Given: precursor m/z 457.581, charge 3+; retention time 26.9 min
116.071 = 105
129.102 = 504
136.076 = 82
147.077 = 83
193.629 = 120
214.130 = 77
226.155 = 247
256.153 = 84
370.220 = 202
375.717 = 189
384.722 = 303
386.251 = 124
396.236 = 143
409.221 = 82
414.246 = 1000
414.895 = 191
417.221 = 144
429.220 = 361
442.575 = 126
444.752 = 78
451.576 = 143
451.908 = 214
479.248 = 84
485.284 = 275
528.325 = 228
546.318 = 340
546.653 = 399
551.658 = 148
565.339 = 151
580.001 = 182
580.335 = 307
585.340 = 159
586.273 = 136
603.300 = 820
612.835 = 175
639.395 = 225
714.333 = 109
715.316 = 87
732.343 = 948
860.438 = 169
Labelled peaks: 147.08 (y1); 417.22 (y3); 603.30 (y4); 732.34 (y5); 860.44 (y6); 479.25 (y7^2+); 214.13 (b2); 414.25 (b4); 256.15 (b5^2+); 639.40 (b6); 384.72 (b7^2+); 612.84 (b10^2+); 586.27 (y4-NH3); 714.33 (y5-H2O); 715.32 (y5-NH3); 396.24 (b4-H2O); 375.72 (b7-H2O^2+); 386.25 (a4); 451.58 (prec-H2O^3+); 451.91 (prec-NH3^3+); 226.16 (internal PK)
Sequence: GRVTPKEWRNQ (confidence 0.99)
Elemental formula: C59H95N21O17
Theoretical neutral mass: 1369.7215 Da
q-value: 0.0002
Protein: Cytochrome c oxidase subunit 7B, mitochondrial (COX7B, P24311)
Protein positions: 70-80
Species: Homo sapiens

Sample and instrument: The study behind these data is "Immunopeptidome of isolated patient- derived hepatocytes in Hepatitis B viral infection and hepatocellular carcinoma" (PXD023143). The biological source of the sample is Homo sapiens. Sample conditions: extract: HLA-I bound peptides (immunoprecipitation). The workflow contained no protease digestion step. MS instrument: Orbitrap Fusion Lumos | fragmentation: HCD.